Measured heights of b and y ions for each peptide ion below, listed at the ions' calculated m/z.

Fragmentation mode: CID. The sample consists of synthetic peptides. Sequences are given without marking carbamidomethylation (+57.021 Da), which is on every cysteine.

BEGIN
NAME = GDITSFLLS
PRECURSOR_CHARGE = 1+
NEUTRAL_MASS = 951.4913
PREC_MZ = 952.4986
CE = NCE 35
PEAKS
286.140/0.3 b3
332.218/0.2 y3
387.187/0.6 b4
474.219/0.5 b5
479.286/1.2 y4
566.318/1.0 y5
621.288/8.0 b6
667.366/1.3 y6
734.372/39.9 b7
780.450/0.4 y7
847.456/100.0 b8
895.477/0.1 y8
END

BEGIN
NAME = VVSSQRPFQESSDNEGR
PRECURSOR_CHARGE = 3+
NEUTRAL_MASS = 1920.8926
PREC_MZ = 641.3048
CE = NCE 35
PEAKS
181.095/0.5 y3 2+
199.144/35.6 b2
232.140/4.9 y2
238.117/0.7 y4 2+
286.176/6.5 b3
295.630/0.4 y5 2+
329.188/2.6 b6 2+
339.146/1.4 y6 2+
361.183/5.2 y3
373.208/3.6 b4
447.183/2.3 y8 2+
451.248/1.7 b8 2+
475.226/13.1 y4
501.267/10.9 b5
515.277/24.8 b9 2+
579.799/50.2 b10 2+
590.253/22.8 y5
623.315/100.0 b11 2+
633.273/42.6 y11 2+
657.368/24.6 b6
666.831/12.3 b12 2+
677.285/34.0 y6
711.324/26.3 y12 2+
724.344/6.3 b13 2+
764.317/32.0 y7
775.353/35.5 y13 2+
781.366/7.3 b14 2+
818.869/55.6 y14 2+
845.887/28.5 b15 2+
893.360/20.0 y8
901.489/6.6 b8
1021.418/2.7 y9
1029.548/1.1 b9
1158.590/1.8 b10
1245.622/0.9 b11
1549.699/0.3 y13
END

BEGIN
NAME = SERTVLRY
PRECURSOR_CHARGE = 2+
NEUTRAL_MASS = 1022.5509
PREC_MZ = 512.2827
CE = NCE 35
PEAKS
182.081/6.4 y1
217.082/6.5 b2
275.671/0.3 y4 2+
287.153/0.3 b5 2+
326.195/0.6 y5 2+
338.182/7.8 y2
343.695/0.7 b6 2+
373.183/10.4 b3
404.245/100.0 y6 2+
421.746/51.4 b7 2+
451.266/12.3 y3
468.767/4.0 y7 2+
474.231/4.3 b4
550.335/10.6 y4
573.299/15.3 b5
651.382/33.7 y5
686.383/32.2 b6
807.484/1.8 y6
842.484/2.1 b7
END